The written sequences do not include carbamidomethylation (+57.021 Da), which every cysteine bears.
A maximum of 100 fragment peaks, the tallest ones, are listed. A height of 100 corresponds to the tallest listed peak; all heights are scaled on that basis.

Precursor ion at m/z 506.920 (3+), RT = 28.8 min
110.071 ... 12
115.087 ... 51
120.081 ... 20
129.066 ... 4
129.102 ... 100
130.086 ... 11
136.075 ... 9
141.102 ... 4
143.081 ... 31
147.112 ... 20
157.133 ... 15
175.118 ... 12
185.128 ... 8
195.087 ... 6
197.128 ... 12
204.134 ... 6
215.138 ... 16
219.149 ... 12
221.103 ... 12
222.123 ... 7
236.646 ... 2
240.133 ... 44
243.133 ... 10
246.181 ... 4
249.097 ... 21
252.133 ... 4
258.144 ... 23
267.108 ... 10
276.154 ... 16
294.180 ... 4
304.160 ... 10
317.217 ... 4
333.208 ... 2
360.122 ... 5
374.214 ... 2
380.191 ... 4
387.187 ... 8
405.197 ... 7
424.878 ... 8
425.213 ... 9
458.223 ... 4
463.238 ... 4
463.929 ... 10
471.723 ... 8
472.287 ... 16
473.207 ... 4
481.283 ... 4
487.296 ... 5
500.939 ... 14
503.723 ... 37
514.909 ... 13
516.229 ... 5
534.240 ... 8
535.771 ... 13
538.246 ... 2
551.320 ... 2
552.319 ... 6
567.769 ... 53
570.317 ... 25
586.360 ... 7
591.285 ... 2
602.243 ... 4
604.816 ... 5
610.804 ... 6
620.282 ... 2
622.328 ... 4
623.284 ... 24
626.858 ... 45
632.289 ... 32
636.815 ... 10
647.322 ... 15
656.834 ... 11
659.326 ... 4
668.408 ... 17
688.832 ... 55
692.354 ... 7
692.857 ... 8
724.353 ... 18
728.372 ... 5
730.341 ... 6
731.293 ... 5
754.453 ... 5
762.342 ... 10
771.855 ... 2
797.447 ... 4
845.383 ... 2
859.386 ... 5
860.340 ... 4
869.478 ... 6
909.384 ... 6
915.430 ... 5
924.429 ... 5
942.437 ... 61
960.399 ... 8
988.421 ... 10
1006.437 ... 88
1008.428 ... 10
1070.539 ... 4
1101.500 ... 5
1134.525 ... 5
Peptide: AALEKPM(ox)DLEEEK - 90%
Formula: C64H107N15O25S; Calculated mass: 1517.7283 Da; Matched intensity: 57%; Bond coverage: 12 of 12; Source protein: Calmegin (CLGN, O14967); Residues: 528-540; Taxon: Homo sapiens; Measured neutral mass: 1517.738 Da; Order not fixed by the main ion series: none
Fragment ions:
129.102 y1-H2O
1006.437 y8
942.437 y8-CH4SO
688.832 y11 2+
567.769 y9 2+
115.087 a2
503.723 y8 2+
632.289 y10 2+
143.081 b2
623.284 y10-H2O 2+
258.144 y2-H2O
147.112 y1
724.353 y12 2+
276.154 y2
647.322 y5
535.771 y9-CH4SO 2+
130.086 y1-NH3
656.834 y11-CH4SO 2+
762.342 y6
988.421 y8-H2O
534.240 y4
692.857 y12-CH4SO 2+ isotope
387.187 y3-H2O
471.723 y8-CH4SO 2+
692.354 y12-CH4SO 2+
405.197 y3
909.384 y7
731.293 int(PM(ox)DLEE)
1134.525 y9
516.229 y4-H2O
360.122 int(PM(ox)D)
473.207 int(PM(ox)DL)
602.243 int(PM(ox)DLE)
1070.539 y9-CH4SO
845.383 y7-CH4SO

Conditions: The biological material was derived from Homo sapiens. The protease used was trypsin. Peptides were fragmented with HCD.